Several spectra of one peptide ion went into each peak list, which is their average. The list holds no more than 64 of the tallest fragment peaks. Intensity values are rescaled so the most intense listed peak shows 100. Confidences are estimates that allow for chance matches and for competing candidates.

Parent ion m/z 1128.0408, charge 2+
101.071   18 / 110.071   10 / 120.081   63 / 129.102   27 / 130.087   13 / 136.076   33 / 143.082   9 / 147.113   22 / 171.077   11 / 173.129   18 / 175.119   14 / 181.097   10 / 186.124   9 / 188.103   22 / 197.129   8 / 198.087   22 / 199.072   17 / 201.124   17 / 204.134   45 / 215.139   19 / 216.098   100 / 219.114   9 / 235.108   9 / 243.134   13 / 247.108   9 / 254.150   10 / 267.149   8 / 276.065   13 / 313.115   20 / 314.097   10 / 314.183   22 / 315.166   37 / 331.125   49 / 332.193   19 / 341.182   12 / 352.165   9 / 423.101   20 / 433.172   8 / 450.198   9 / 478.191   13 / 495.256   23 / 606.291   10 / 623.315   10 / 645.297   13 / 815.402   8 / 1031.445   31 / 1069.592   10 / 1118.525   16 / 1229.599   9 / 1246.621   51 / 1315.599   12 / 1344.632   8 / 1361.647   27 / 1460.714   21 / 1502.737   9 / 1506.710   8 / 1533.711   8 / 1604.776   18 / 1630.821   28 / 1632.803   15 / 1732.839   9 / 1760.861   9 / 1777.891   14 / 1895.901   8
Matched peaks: 147.113 = y1 +K | 204.134 = y2 +G | 332.193 = y3 +Q | 495.256 = y4 +Y | 623.315 = y5 +Q | 1361.647 = y12 | 1460.714 = y13 +V | 1630.821 = y15 +GL | 1777.891 = y16 +F | 216.098 = b2 +NT | 331.125 = b3 +D | 478.191 = b4 +F | 1031.445 = b9 | 1315.599 = b12 +GLN | 1533.711 = b14 +FA | 129.102 = y1-H2O | 130.087 = y1-NH3 | 186.124 = y2-H2O | 314.183 = y3-H2O | 315.166 = y3-NH3 | 606.291 = y5-NH3 | 1344.632 = y12-NH3 | 198.087 = b2-H2O | 199.072 = b2-NH3 | 313.115 = b3-H2O | 314.097 = b3-NH3 | 188.103 = a2 | 450.198 = a4 | 219.114 = int FA | 352.165 = int FFG | 101.071 = imm. Q | 120.081 = imm. F | 136.076 = imm. Y
Best candidate: NTDFFGLVDGLNFAVQYQGK and a sodium ion in place of a proton (+21.982 Da), position not fixed by the fragments
Probability correct: 0.99
Protein match: Outer membrane porin C (ompC, P06996) | Organism: Escherichia coli

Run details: Taxonomy: Escherichia coli. Precursors were fragmented using HCD.